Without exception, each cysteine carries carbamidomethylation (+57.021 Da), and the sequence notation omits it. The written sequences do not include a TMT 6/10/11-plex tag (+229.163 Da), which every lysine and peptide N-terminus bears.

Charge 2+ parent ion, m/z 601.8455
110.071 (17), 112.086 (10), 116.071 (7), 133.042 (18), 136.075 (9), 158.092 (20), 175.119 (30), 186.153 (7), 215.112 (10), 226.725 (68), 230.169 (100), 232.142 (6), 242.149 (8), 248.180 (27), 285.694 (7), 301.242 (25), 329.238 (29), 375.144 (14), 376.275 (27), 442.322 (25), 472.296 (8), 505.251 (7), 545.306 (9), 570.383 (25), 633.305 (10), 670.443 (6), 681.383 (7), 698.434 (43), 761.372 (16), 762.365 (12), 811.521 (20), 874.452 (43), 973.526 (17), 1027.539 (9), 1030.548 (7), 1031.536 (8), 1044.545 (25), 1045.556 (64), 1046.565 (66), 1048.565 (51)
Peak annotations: y1 = 175.119; y2 = 232.142; y4 = 505.251; y5 = 633.305; y6 = 761.372; y7 = 874.452; b1 = 329.238; b2 = 442.322; b3 = 570.383; b4 = 698.434; b5 = 811.521; y1-NH3 = 158.092; y2-NH3 = 215.112; y3-NH3 = 375.144; a1 = 301.242; a4 = 670.443; imm R-NH3 = 112.086; imm C(cam) = 133.042; whole tag = 230.169; y6 iso1 = 762.365
Likeliest peptide: VLQQLCGR
Match confidence: 0.99
Modifications: only the fixed ones
Elemental formula: C48[13C]4H92N15[15N]O14S
Theoretical neutral mass: 1201.6804 Da
Error: -3.3 ppm
Share of listed intensity explained: 51%
Source protein: Monosaccharide-sensing protein 1 (MSSP1, Q96290)
Residues: 202-209
Measured neutral mass: 1201.676 Da

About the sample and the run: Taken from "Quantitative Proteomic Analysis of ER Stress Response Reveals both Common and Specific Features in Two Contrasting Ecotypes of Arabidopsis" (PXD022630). Derived from Arabidopsis thaliana. Recorded for this sample: material: whole seedlings. Proteins were proteolysed with trypsin. Mass spectrometer: Q Exactive. Fragmentation method: HCD.